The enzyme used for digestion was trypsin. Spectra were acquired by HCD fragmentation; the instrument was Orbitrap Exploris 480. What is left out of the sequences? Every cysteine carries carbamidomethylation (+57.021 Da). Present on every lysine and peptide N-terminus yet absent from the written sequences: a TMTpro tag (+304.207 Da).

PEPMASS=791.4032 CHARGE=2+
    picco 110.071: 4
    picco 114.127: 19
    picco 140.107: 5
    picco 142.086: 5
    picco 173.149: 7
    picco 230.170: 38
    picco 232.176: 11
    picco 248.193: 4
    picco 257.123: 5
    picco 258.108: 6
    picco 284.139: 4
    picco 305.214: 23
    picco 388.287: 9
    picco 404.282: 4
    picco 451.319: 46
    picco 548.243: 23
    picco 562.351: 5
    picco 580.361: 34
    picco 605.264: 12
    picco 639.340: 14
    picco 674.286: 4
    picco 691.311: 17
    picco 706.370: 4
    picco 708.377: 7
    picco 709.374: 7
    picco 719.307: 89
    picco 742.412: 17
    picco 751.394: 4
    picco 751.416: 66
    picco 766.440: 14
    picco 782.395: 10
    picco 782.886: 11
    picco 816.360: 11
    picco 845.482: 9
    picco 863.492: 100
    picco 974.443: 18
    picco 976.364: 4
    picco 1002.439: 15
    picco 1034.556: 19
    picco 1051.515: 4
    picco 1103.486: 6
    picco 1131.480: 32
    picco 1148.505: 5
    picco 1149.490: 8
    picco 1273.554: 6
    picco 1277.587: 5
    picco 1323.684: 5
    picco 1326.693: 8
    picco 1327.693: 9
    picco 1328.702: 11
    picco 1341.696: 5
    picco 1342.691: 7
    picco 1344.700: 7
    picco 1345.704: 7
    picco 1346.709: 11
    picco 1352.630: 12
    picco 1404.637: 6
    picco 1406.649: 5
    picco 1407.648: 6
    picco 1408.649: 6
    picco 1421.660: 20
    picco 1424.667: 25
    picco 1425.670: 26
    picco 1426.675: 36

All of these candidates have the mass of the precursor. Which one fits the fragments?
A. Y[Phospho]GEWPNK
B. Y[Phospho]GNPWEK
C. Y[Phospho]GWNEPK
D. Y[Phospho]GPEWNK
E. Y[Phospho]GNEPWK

(B)

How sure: secure, 99%
Identified fragments: 451.319 -> y1 | 580.361 -> y2 | 766.440 -> y3 | 863.492 -> y4 | 1034.556 -> y6 | 548.243 -> b1 | 605.264 -> b2 | 719.307 -> b3 | 816.360 -> b4 | 1002.439 -> b5 | 1131.480 -> b6 | 562.351 -> y2-H2O | 845.482 -> y4-H2O | 691.311 -> a3 | 974.443 -> a5 | 1103.486 -> a6 | 742.412 -> precursor-H3PO4++ | 782.395 -> precursor-H2O++ | 782.886 -> precursor-NH3++ | 284.139 -> int(PW) | 305.214 -> intact tag